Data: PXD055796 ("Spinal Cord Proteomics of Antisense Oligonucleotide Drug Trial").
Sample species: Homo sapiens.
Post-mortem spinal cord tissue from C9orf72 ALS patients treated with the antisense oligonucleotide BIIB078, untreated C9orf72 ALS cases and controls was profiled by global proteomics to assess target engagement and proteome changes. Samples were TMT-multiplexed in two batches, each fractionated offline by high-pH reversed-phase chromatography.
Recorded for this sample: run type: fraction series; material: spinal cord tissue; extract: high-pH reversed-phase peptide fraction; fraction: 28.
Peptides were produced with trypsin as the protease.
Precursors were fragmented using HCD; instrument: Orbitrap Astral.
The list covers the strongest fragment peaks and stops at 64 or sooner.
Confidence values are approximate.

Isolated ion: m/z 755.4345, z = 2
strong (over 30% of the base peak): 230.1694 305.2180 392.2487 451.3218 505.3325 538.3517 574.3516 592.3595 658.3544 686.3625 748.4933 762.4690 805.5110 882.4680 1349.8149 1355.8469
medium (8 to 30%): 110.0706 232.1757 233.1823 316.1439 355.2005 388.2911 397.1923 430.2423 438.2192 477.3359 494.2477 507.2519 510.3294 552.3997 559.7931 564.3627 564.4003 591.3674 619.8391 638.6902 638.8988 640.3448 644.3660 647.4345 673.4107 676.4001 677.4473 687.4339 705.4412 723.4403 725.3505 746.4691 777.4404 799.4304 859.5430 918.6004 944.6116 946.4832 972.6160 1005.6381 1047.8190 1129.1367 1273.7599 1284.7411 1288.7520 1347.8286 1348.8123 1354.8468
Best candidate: [TMTpro]-SMYLM[Oxidation]IK[TMTpro]
Match confidence: very strong
Explained intensity: 23% | Backbone bonds with an ion: 5 of 6 | Source protein: Dehydrogenase/reductase SDR family member 6 (BDH2, Q9BUT1) | Location: 108-114 | Organism: Homo sapiens | Precursor neutral mass: 1508.854 Da
Fragment annotation: 305.2180 (whole tag); 392.2487 (b1); 451.3218 (y1); 564.4003 (y2); 658.3544 (a3); 686.3625 (b3); 723.4403 (parent-CH4SO^2+); 799.4304 (b4); 946.4832 (b5)